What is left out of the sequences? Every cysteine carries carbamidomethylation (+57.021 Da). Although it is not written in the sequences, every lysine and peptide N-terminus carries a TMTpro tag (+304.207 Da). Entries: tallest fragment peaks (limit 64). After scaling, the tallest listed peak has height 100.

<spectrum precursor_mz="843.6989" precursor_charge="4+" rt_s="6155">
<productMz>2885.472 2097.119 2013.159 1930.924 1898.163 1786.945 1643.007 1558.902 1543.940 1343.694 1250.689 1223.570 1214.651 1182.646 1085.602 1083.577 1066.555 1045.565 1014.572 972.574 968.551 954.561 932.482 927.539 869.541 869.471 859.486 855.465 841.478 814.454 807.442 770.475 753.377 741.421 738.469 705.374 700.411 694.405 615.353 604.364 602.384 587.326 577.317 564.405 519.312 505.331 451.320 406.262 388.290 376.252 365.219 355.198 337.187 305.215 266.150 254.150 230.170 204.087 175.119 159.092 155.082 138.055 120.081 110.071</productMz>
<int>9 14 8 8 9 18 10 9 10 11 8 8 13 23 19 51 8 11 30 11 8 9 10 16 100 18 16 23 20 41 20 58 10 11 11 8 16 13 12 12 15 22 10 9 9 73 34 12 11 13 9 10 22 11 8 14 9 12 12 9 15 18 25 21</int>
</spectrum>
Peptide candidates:
1. TVPPAVPGVTFLSGGQSEEEASLNLNAINR (90%)
Modifications: only the fixed ones | Calculated monoisotopic mass: 3370.7693 Da | Explained intensity: 48% | Bonds covered: 14 of 29 | Protein's organism: Rattus norvegicus | Measured neutral mass: 3370.766 Da | Stretches of unproven order: P4-A5, P7-E18, N26-N29
Peak labels: {"175.119": "y1", "587.326": "y5", "700.411": "y6", "814.454": "y7", "927.539": "y8", "1014.572": "y9", "1085.602": "y10", "1214.651": "y11", "1343.694": "y12", "406.262": "b1", "505.331": "b2", "602.384": "b3", "770.475": "b5", "869.541": "b6", "155.082": "internal PG", "254.150": "internal VPG", "266.150": "internal PPA", "355.198": "internal PGVT", "365.219": "internal VPPA", "615.353": "internal PGVTFL", "120.081": "imm. F", "305.215": "whole tag"}

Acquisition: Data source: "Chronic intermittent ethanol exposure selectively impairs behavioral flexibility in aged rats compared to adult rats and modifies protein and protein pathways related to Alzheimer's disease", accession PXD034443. Species of origin: Rattus norvegicus. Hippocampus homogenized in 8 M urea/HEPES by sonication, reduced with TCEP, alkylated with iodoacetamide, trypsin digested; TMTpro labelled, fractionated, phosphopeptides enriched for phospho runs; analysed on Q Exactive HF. The protein sample was treated with trypsin for digestion. Data were collected on Q Exactive HF.